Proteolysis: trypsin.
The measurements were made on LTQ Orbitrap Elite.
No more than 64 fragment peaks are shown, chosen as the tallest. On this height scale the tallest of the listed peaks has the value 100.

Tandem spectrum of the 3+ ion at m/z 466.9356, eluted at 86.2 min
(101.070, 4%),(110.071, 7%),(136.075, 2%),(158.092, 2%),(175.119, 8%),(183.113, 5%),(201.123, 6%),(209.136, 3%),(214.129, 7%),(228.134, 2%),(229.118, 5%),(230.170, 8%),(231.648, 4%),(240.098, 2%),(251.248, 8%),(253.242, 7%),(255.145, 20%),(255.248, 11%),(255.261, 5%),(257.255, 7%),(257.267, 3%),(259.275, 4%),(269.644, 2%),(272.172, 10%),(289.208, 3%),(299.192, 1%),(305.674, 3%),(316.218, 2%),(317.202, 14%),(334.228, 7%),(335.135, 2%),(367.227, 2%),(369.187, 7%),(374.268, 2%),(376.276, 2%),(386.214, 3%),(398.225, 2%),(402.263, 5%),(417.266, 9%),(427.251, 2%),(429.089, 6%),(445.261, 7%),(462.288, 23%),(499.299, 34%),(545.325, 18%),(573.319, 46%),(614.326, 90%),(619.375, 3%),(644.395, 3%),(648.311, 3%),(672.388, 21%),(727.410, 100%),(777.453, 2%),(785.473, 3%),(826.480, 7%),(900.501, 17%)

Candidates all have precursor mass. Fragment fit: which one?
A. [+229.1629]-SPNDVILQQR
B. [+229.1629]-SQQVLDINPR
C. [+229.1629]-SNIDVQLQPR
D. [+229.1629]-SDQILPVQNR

B ([+229.1629]-SQQVLDINPR).

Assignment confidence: 0.99
Peak annotations: 727.410: y_6, 614.326: y_5, 573.319: b_3, 499.299: y_4, 672.388: b_4, 255.145: y_2-NH3, 545.325: a_3, 900.501: b_6, 317.202: b_1, 272.172: y_2, 417.266: a_2, 230.170: cleaved tag, 175.119: y_1, 369.187: y_3-NH3, 826.480: y_7, 445.261: b_2, 201.123: int(LD-CO), 229.118: int(LD), 101.070: imm(Q), 386.214: y_3, 785.473: b_5, 644.395: a_4, 289.208: a_1, 228.134: int(QV), 427.251: b_2-H2O, 158.092: y_1-NH3